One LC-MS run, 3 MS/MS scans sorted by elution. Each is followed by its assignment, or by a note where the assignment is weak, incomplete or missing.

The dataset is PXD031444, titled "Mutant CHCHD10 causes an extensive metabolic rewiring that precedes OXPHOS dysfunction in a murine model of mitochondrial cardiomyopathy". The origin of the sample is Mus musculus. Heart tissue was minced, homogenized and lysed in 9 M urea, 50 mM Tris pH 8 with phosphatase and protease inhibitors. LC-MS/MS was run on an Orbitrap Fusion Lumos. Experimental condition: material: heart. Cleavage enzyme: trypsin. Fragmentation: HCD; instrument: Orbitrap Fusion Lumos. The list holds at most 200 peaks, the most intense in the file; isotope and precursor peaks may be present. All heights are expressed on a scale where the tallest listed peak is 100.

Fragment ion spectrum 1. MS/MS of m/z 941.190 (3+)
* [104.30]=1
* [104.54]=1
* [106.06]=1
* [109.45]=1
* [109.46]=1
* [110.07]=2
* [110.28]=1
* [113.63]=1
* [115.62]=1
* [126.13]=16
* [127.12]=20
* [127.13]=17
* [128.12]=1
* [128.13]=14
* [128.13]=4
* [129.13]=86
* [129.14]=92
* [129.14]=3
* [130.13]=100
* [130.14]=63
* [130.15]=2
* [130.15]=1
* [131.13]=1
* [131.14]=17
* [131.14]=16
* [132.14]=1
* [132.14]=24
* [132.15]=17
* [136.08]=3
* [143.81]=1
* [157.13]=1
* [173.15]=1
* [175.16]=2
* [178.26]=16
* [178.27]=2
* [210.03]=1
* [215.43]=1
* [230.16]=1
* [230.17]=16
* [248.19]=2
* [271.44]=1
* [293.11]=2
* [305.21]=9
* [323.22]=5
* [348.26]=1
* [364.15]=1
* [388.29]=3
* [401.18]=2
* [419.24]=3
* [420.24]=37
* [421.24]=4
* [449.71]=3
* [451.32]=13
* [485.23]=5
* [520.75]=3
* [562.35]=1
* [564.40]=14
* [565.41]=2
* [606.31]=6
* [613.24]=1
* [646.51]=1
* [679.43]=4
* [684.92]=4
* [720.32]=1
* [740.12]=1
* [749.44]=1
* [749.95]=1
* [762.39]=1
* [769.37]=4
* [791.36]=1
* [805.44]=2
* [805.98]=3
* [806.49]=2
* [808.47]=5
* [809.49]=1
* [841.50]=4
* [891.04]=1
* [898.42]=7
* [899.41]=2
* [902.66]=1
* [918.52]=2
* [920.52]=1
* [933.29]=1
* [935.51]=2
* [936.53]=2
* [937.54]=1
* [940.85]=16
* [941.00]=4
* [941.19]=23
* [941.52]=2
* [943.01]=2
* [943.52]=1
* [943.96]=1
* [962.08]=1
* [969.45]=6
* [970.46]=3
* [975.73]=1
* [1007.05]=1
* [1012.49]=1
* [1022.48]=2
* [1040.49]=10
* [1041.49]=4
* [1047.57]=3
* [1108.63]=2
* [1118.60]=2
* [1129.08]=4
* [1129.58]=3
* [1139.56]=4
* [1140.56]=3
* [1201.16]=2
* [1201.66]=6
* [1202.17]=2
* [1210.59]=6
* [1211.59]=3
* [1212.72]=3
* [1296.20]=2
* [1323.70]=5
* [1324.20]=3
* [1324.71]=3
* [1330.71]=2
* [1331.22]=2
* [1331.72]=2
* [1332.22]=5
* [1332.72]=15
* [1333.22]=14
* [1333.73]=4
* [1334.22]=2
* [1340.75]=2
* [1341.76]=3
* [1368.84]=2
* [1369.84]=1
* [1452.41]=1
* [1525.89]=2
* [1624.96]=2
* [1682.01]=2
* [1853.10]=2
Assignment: [TMTpro]-N[Deamidated]GEYEAAVALEK[TMTpro]QEDLK[TMTpro] with an M+1 precursor
Confidence: very likely, 90%
Lower-ranked matches: none in contention
Stretches of unproven order: G2-E3
Fragment annotation:
- 130.13: tag reporter
- 129.14: tag reporter
- 129.13: tag reporter
- 130.14: tag reporter
- 420.24: b1
- 132.14: tag reporter
- 941.19: precursor^3 iso1
- 127.12: tag reporter
- 132.15: tag reporter
- 131.14: tag reporter
- 127.13: tag reporter
- 131.14: tag reporter
- 126.13: tag reporter
- 940.85: precursor^3
- 564.40: y2
- 128.13: tag reporter
- 451.32: y1
- 1040.49: b7
- 305.21: intact tag
- 898.42: b5
- 606.31: b3
- 1201.66: y16^2 iso1
- 969.45: b6
- 1210.59: b9
- 808.47: y4
- 1041.49: b7 iso1
- 1139.56: b8
- 1129.08: b15^2
- 128.13: tag reporter
- 841.50: y9^2
- 684.92: y6^2
- 769.37: b4
- 679.43: y3
- 421.24: b1 iso1
- 136.08: imm Y
- 1129.58: b15^2 iso1
- 1211.59: b9 iso1
- 129.14: tag reporter
- 1140.56: b8 iso1
- 805.98: y8^2
- 970.46: b6 iso1
- 1201.16: y16^2
- 1368.84: y6
- 565.41: y2 iso1
- 1202.17: y16^2 iso2
- 1022.48: b7-H2O
- 943.01: b12^2
- 1682.01: y9
- 936.53: y5
- 918.52: y5-H2O
- 805.44: internal-K[TMTpro]QED
- 130.15: tag reporter
- 293.11: internal-EY
- 941.52: precursor^3 iso2
- 1012.49: a7
- 749.95: y7^2 iso1
- 1007.05: b13^2
- 937.54: y5 iso1
- 749.44: y7^2
- 962.08: y12^2
- 943.52: b12^2 iso1
- 131.13: tag reporter
- 1369.84: y6 iso1
- 891.04: y10^2
- 132.14: tag reporter
- 562.35: internal-EK[TMTpro]
- 364.15: internal-YEA
- 128.12: tag reporter

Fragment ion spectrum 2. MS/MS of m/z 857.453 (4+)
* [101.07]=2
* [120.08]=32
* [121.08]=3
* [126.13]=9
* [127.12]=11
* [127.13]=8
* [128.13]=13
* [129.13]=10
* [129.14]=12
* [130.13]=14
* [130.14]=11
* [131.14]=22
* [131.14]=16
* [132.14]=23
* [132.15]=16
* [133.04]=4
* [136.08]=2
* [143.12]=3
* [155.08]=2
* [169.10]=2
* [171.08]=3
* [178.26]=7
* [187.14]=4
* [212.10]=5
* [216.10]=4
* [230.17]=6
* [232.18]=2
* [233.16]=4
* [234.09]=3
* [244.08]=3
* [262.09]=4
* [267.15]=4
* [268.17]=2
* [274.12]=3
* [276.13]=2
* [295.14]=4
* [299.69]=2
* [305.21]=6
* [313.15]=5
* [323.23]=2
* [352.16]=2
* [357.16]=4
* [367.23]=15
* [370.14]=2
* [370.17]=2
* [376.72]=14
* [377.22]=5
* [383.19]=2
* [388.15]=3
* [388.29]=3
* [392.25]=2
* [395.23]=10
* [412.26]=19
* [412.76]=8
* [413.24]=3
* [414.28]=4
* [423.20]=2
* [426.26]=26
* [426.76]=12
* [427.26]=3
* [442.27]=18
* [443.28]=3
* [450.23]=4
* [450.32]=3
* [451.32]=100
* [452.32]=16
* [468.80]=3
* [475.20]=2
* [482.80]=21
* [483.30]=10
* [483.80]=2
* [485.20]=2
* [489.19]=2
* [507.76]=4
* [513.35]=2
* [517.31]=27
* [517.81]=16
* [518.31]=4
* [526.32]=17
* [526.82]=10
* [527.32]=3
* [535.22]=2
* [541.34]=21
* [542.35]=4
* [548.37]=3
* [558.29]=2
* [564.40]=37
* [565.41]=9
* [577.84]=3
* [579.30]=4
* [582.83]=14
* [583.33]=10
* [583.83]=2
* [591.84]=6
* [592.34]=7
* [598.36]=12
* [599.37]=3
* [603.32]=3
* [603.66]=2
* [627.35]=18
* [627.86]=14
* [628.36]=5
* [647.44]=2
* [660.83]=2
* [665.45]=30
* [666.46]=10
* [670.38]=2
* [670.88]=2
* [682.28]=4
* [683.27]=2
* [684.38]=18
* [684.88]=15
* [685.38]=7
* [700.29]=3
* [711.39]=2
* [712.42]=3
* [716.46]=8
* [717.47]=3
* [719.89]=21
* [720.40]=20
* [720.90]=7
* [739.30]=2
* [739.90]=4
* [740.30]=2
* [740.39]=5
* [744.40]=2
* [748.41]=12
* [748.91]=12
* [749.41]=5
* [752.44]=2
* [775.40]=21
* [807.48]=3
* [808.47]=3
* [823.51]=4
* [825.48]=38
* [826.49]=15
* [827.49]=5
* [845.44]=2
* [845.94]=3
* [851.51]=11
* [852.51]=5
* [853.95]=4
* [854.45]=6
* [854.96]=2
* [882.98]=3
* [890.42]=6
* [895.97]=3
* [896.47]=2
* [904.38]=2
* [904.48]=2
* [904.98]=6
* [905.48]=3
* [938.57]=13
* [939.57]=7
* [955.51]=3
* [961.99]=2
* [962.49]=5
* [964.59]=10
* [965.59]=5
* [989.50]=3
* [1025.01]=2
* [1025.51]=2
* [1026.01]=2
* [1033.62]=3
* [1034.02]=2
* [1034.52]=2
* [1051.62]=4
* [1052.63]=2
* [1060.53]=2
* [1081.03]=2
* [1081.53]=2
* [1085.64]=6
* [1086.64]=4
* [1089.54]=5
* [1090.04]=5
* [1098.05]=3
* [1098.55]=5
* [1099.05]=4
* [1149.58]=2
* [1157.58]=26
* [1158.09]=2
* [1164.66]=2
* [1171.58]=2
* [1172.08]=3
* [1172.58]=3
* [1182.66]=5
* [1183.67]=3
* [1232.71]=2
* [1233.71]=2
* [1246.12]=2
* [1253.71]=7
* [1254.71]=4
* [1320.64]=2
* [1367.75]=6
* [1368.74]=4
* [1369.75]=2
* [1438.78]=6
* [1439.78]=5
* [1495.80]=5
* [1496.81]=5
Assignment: [TMTpro]-HVGPGVLSMANAGPNTN[Deamidated]GSQFFIC[Carbamidomethyl]TIK[TMTpro]
Confidence: toss-up, 60%
Lower-ranked matches: [TMTpro]-HVGPGVLSMANAGPN[Deamidated]TNGSQFFIC[Carbamidomethyl]TIK[TMTpro] (long shot, 30%)
Fragment annotation for the first candidate:
- 451.32: y1
- 825.48: y4
- 564.40: y2
- 120.08: imm F
- 665.45: y3
- 517.31: b8-H2O^2
- 426.26: b6^2
- 132.14: tag reporter
- 131.14: tag reporter
- 719.89: b12^2
- 482.80: b7^2
- 541.34: b2
- 720.40: b12^2 iso1
- 442.27: b1
- 627.35: b10^2
- 684.38: b11^2
- 526.32: b8^2
- 452.32: y1 iso1
- 132.15: tag reporter
- 131.14: tag reporter
- 517.81: b8-H2O^2 iso1
- 826.49: y4 iso1
- 367.23: internal-PGVL
- 684.88: b11^2 iso1
- 130.13: tag reporter
- 376.72: b5^2
- 627.86: b10^2 iso1
- 582.83: b9-H2O^2
- 938.57: y5
- 128.13: tag reporter
- 748.41: b13^2
- 426.76: b6^2 iso1
- 598.36: b3
- 748.91: b13^2 iso1
- 129.14: tag reporter
- 851.51: b6
- 127.12: tag reporter
- 130.14: tag reporter
- 964.59: b7
- 583.33: b9-H2O^2 iso1
- 666.46: y3 iso1
- 129.13: tag reporter
- 526.82: b8^2 iso1
- 483.30: b7^2 iso1
- 565.41: y2 iso1
- 126.13: tag reporter
- 127.13: tag reporter
- 720.90: b12^2 iso2
- 1253.71: b10
- 939.57: y5 iso1
- 685.38: b11^2 iso2
- 592.34: b9^2 iso1
- 1085.64: y6
- 591.84: b9^2
- 305.21: intact tag
- 854.45: b15^2 iso1
- 1438.78: b12
- 1367.75: b11
- 1090.04: b20-NH3^2 iso1
- 1098.55: b20^2 iso1
- 1089.54: b20-NH3^2
- 212.10: internal-PN
- 377.22: b5^2 iso1
- 965.59: b7 iso1
- 740.39: b13-NH3^2 iso1
- 827.49: y4 iso2
- 1495.80: b13
- 1439.78: b12 iso1
- 1496.81: b13 iso1
- 852.51: b6 iso1
- 313.15: internal-PNT
- 628.36: b10^2 iso2
- 1182.66: b9
- 749.41: b13^2 iso2
- 133.04: imm C(cam)
- 295.14: internal-FF
- 739.90: b13-NH3^2
- 1368.74: b11 iso1
- 1086.64: y6 iso1
- 823.51: a6
- 267.15: internal-FF-CO
- 414.28: a1
- 1254.71: b10 iso1
- 216.10: internal-NT
- 853.95: b15^2
- 518.31: b8-H2O^2 iso2
- 542.35: b2 iso1
- 262.09: internal-C[Carbamidomethyl]T
- 1099.05: b20^2 iso2
- 1051.62: b8
- 244.08: internal-C[Carbamidomethyl]T-H2O
- 443.28: b1 iso1
- 1172.08: b21^2 iso1
- 807.48: y4-H2O
- 121.08: imm F iso1
- 527.32: b8^2 iso2
- 413.24: y4^2
- 599.37: b3 iso1
- 1183.67: b9 iso1
- 1098.05: b20^2
- 845.94: b15-NH3^2 iso1
- 1033.62: b8-H2O
- 388.15: internal-NTN[Deamidated]G
- 427.26: b6^2 iso2
- 274.12: internal-IC[Carbamidomethyl]
- 234.09: internal-C[Carbamidomethyl]T-CO
- 1172.58: b21^2 iso2
- 1232.71: y7
- 299.69: b3^2
- 485.20: internal-PNTN[Deamidated]G
- 744.40: y10-NH3^2
- 483.80: b7^2 iso2
- 647.44: y3-H2O
- 1025.51: b19-H2O^2 iso1
- 752.44: b5
- 845.44: b15-NH3^2
- 1034.52: b19^2 iso1
- 370.17: internal-GPNT
- 276.13: internal-QF
- 1052.63: b8 iso1
- 1026.01: b19-H2O^2 iso2
- 1369.75: b11 iso2
- 1025.01: b19-H2O^2
- 513.35: a2
- 155.08: internal-GP
- 423.20: internal-QFF
- 1164.66: b9-H2O
- 1034.02: b19^2
- 904.48: b16^2
- 1171.58: b21^2
- 583.83: b9-H2O^2 iso2
- 1233.71: y7 iso1
- 854.96: b15^2 iso2
- 101.07: imm Q
- 961.99: b17^2

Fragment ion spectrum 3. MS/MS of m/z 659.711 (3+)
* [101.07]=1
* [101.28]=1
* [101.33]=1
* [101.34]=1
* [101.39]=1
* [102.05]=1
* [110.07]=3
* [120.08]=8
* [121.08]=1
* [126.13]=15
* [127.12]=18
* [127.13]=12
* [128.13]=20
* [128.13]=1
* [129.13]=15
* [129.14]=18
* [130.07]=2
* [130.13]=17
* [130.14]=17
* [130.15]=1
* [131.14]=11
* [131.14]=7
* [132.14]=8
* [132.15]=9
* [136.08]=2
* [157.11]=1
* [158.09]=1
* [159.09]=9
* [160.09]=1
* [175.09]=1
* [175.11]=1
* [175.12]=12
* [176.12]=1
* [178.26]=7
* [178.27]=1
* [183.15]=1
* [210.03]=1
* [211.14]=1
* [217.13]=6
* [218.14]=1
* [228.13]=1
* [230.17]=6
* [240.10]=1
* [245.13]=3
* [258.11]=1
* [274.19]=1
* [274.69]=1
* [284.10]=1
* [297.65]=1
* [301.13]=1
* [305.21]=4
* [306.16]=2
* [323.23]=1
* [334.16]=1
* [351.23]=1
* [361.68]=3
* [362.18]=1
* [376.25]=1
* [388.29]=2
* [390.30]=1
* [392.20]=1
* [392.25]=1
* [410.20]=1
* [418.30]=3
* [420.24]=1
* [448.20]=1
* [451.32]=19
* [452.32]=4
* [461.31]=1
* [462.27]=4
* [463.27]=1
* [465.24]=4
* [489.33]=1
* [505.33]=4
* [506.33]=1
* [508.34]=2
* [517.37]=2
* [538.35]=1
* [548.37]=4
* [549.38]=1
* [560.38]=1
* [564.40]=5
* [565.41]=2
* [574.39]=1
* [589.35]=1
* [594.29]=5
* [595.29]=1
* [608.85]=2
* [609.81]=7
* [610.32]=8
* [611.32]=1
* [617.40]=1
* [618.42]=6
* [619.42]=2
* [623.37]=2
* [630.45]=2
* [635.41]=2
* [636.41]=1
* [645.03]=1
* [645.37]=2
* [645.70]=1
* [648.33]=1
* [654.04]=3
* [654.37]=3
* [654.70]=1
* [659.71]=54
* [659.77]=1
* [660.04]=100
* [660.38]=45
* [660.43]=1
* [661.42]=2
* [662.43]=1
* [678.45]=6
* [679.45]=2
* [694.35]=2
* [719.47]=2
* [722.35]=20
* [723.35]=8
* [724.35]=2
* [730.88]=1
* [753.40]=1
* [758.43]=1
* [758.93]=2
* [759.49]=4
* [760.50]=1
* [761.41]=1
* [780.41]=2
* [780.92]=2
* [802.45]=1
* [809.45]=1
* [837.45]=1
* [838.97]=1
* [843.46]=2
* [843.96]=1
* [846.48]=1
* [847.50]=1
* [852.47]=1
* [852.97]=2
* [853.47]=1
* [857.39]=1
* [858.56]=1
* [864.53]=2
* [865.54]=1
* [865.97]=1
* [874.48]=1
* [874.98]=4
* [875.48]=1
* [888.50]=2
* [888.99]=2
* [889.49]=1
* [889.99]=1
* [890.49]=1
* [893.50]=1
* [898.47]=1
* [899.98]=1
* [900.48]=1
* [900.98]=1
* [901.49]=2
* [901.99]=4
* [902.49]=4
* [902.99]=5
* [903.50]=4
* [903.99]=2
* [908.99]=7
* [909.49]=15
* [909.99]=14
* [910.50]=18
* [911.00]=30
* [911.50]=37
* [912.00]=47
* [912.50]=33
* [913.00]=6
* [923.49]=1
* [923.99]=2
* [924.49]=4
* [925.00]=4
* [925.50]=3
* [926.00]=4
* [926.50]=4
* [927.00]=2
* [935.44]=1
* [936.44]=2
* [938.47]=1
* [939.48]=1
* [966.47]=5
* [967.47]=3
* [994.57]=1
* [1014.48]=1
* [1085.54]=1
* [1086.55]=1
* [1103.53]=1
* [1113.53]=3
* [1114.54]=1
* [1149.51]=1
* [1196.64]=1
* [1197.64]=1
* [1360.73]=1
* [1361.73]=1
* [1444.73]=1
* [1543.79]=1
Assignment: no confident match